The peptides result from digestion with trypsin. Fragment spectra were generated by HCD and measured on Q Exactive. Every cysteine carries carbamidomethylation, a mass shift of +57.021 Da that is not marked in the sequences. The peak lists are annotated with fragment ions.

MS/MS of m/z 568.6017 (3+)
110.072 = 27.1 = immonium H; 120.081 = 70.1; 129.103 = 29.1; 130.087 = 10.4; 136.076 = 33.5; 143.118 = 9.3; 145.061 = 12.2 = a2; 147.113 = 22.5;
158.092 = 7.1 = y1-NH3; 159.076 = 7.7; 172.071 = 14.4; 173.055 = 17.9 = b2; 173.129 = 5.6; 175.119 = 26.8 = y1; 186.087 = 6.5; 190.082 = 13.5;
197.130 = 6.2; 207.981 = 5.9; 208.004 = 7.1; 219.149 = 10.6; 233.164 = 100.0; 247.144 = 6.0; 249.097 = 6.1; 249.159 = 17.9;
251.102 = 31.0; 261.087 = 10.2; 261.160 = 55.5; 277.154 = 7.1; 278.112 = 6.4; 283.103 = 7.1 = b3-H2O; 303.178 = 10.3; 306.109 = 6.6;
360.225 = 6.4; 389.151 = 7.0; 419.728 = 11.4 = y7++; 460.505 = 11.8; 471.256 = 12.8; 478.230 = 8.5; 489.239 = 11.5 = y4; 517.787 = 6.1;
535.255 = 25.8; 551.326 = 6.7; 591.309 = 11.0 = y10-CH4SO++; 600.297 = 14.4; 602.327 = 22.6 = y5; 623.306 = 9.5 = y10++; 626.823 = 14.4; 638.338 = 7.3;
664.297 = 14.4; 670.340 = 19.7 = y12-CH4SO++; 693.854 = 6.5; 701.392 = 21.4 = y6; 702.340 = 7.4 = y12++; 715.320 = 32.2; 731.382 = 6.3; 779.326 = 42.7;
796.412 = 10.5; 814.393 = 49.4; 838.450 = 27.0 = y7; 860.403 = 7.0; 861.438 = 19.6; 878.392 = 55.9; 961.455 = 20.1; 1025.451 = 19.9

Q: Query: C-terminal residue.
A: R = arginine.

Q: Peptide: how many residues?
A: Length: 15 residues.

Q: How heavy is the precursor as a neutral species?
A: (m/z − 1.00728) × 3 = 1702.783 Da.

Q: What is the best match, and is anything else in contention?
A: DGQSAM(ox)M(ox)IHVLQGER (very strong)